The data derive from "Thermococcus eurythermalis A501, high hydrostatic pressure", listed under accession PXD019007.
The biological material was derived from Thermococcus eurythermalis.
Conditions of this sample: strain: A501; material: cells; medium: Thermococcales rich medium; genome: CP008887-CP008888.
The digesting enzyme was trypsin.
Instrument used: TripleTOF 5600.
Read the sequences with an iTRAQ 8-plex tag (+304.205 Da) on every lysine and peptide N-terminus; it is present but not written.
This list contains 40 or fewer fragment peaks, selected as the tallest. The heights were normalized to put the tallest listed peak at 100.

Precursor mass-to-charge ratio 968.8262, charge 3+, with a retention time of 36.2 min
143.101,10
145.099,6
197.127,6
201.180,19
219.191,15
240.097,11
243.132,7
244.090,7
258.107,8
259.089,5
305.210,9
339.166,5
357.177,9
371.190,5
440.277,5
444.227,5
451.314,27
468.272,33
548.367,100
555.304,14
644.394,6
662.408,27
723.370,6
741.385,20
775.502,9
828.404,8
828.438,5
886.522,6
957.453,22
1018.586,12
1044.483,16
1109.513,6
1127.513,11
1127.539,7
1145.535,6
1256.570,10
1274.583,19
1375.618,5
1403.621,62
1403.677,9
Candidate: YSWSESTEEIEQLDQINPK (confidence 99%)
Mods: only the fixed ones; Elemental formula: C114[13C]14H198N30[15N]2O44; Theoretical neutral mass: 2903.4650 Da; Bond coverage: 14 of 18; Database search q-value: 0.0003; Protein's organism: Thermococcus eurythermalis; Order not fixed by the main ion series: I10-L13, D14-Q15
Labelled peaks: y2 = 548.367 | b9 = 1403.621 | b1 = 468.272 | y3 = 662.408 | y1 = 451.314 | b5 = 957.453 | b3 = 741.385 | b8 = 1274.583 | b6 = 1044.483 | b2 = 555.304 | y6 = 1018.586 | internal EQ-H2O = 240.097 | b8-H2O = 1256.570 | whole tag = 305.210 | y4 = 775.502 | internal QLD = 357.177 | internal EQ = 258.107 | b4 = 828.404 | internal DQ = 244.090 | internal EI = 243.132 | b7-H2O = 1127.539 | b7 = 1145.535 | y5-NH3 = 886.522 | b3-H2O = 723.370 | a1 = 440.277 | a9 = 1375.618 | internal IEQ = 371.190 | internal EE = 259.089